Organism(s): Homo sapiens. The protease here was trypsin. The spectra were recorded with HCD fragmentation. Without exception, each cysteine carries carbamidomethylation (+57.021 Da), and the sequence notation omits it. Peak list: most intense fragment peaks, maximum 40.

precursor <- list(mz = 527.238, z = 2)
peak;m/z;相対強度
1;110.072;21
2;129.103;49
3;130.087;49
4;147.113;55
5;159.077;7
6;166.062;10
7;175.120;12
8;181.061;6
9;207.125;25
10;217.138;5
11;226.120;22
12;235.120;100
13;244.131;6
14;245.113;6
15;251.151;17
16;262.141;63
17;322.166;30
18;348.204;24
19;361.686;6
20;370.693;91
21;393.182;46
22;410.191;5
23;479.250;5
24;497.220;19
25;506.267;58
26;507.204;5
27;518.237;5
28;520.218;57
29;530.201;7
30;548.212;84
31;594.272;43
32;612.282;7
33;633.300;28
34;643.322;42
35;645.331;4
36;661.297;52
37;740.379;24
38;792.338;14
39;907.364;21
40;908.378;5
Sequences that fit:
1. [Gln->pyro-Glu]-QSDPHLMDK (confidence 0.99)
Modifications: cyclisation to pyroglutamate on the N-terminus; Formula: C44H68N12O16S; Calculated monoisotopic mass: 1052.4597 Da; Intensity explained: 92%; Protein: Electroneutral sodium bicarbonate exchanger 1 (SLC4A8, Q2Y0W8); Taxon: Homo sapiens; Neutral mass: 1052.461 Da
Interpreted peaks: 110.072 (immonium H), 129.103 (y1-H2O), 130.087 (y1-NH3), 147.113 (y1), 181.061 (b2-H2O), 207.125 (PH-CO internal), 235.120 (PH internal), 244.131 (y2-H2O), 245.113 (y2-NH3), 251.151 (HL internal), 262.141 (y2), 322.166 (y5++), 348.204 (PHL internal), 361.686 (y6-H2O++), 370.693 (y6++), 393.182 (y3), 497.220 (HLMD internal), 506.267 (y4), 518.237 (parent-H2O++), 520.218 (a5), 530.201 (b5-H2O), 548.212 (b5), 594.272 (PHLMD internal), 633.300 (a6), 643.322 (y5), 661.297 (b6), 740.379 (y6), 792.338 (b7), 907.364 (b8)